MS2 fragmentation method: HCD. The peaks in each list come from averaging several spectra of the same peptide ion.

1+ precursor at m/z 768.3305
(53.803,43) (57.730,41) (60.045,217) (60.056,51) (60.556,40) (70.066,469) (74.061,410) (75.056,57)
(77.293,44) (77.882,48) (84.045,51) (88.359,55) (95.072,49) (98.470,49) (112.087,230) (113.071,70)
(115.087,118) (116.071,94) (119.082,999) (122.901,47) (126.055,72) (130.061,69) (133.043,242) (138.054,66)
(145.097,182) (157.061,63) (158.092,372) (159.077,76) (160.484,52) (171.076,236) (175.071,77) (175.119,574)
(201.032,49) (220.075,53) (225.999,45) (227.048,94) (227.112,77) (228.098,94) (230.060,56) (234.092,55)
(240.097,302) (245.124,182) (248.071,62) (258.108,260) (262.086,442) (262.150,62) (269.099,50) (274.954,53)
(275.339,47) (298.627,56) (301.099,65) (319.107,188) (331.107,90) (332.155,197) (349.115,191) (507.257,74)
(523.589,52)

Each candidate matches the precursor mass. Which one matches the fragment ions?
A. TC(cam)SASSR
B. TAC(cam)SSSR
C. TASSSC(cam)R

A: TC(cam)SASSR.

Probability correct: 0.99
What each peak is:
60.045,immonium S
74.061,a1
112.087,immonium R-NH3
133.043,immonium C(cam)
175.119,y1
234.092,a2
262.086,b2
262.150,y2
301.099,int. C(cam)SA-H2O
319.107,int. C(cam)SA
349.115,b3
507.257,y5